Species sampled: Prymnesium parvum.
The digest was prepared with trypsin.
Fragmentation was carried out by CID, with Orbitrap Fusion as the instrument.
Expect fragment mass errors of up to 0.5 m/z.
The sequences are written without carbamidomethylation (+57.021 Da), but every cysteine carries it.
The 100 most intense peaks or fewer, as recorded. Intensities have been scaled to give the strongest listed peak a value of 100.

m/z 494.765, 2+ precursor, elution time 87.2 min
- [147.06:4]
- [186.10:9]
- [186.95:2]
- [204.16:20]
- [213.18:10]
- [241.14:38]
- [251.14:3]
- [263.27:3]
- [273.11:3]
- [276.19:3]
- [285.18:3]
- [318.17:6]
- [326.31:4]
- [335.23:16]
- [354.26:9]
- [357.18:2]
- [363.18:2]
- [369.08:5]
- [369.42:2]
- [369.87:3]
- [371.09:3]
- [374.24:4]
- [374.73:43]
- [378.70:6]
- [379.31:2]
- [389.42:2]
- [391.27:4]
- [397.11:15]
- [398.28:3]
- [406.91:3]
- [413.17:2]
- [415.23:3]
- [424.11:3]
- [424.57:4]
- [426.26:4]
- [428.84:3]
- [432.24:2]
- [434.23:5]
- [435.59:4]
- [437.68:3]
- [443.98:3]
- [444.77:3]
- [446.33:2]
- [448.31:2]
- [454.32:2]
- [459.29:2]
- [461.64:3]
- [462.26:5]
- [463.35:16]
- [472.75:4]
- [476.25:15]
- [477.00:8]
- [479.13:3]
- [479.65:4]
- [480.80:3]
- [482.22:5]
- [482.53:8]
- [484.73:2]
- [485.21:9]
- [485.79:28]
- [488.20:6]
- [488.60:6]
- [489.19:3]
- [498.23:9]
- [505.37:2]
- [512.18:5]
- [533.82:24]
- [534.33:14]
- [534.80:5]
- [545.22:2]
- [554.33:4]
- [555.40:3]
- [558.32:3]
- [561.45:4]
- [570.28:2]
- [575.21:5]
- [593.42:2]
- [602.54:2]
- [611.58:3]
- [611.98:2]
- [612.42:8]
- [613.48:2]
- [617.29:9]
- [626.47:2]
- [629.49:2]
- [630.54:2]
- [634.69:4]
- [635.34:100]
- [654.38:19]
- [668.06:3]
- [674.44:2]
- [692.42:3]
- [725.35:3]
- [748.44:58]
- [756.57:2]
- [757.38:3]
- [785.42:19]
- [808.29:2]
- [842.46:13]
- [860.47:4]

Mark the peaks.
147.06 y1 +K
204.16 y2 +G
335.23 y3 +M
498.23 y4 +Y
635.34 y5 +H
748.44 y6 +L
374.73 y6^2
241.14 b2 +(+27.99)-LV
354.26 b3 +L
654.38 b5 +HY
785.42 b6 +M
842.46 b7 +G
186.10 y2-18
617.29 y5-18
213.18 a2
326.31 a3
463.35 a4
485.79 prec-18^2

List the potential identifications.
(+27.99)-LVLHYMGK, 90%

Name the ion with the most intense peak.
Identity of m/z 635.34: y5 - the last 5 residues (HYMGK), charge 1+.

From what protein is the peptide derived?
60S ribosomal protein L34 (AB1Y20_004793, A0AB34J077), residues 30 to 37.